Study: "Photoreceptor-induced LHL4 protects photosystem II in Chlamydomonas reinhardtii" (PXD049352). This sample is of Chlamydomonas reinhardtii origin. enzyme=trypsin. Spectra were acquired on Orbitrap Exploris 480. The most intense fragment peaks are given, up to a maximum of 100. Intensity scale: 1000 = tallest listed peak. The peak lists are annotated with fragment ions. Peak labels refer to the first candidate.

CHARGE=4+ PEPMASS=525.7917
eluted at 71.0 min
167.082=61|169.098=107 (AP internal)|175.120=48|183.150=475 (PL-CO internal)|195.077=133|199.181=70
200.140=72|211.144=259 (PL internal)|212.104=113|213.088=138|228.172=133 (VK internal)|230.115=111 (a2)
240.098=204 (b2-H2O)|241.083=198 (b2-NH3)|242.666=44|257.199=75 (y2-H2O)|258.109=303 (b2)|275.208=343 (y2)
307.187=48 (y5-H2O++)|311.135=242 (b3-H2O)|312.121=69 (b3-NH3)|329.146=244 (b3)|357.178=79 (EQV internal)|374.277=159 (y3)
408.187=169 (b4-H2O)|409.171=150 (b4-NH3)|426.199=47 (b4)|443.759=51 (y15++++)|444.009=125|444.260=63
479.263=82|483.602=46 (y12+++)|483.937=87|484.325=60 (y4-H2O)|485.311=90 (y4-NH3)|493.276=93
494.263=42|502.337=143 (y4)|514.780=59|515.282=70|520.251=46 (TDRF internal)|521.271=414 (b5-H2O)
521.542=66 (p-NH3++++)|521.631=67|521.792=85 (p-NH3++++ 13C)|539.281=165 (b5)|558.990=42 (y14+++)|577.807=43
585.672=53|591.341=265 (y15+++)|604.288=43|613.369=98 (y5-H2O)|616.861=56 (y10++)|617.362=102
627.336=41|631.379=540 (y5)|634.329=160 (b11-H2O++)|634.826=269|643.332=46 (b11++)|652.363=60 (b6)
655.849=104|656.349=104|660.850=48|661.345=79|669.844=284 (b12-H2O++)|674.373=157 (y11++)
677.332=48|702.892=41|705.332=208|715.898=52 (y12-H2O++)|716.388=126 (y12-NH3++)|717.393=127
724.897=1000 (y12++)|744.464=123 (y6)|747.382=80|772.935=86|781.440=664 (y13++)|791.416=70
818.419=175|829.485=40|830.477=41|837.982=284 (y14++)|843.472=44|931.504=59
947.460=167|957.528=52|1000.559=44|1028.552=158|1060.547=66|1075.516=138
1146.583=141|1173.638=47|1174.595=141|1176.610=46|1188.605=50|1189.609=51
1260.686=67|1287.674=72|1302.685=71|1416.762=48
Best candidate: QEAPLITDRFNALEQVKK, probability 0.99
PTMs: none
Backbone bonds with an ion: 13 of 17
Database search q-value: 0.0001